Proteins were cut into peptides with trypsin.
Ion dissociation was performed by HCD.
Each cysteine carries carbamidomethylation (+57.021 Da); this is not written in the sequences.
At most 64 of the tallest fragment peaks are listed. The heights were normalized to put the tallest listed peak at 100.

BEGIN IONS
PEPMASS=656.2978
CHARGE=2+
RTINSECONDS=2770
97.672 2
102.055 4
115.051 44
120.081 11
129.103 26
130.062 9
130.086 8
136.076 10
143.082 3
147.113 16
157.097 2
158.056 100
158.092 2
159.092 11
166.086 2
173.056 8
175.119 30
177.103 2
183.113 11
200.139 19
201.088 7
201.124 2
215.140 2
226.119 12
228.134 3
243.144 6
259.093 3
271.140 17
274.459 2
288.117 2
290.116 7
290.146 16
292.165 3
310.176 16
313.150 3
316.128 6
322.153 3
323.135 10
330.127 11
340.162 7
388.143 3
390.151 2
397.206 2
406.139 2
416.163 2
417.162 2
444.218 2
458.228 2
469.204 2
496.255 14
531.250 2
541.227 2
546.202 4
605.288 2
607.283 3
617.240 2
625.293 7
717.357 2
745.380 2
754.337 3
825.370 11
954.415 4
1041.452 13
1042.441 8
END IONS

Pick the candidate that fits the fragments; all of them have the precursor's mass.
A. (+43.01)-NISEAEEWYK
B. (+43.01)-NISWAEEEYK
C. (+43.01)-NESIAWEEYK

Selected: A, (+43.01)-NISEAEEWYK. Ion types: b and y; matched: 10 for A, 6 for B and 5 for C.

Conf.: near certain
Explained peaks: b(1) = 158.056, y(1)-H2O = 129.103, b(2) = 271.140, y(2) = 310.176, y(1) = 147.113, y(3) = 496.255, y(8) = 1041.452, EAE internal = 330.127, y(6) = 825.370, IS-H2O internal = 183.113, imm(W) = 159.092, imm(Y) = 136.076, a(1) = 130.062, y(1)-NH3 = 130.086, y(4) = 625.293, b(3)-H2O = 340.162, EA internal = 201.088, a(2) = 243.144, EW internal = 316.128, y(7) = 954.415, imm(E) = 102.055, EE internal = 259.093, y(5) = 754.337, y(4)-H2O = 607.283, y(2)-H2O = 292.165, b(4)-H2O = 469.204, IS internal = 201.124, SEAE internal = 417.162, SEA internal = 288.117, b(5)-NH3 = 541.227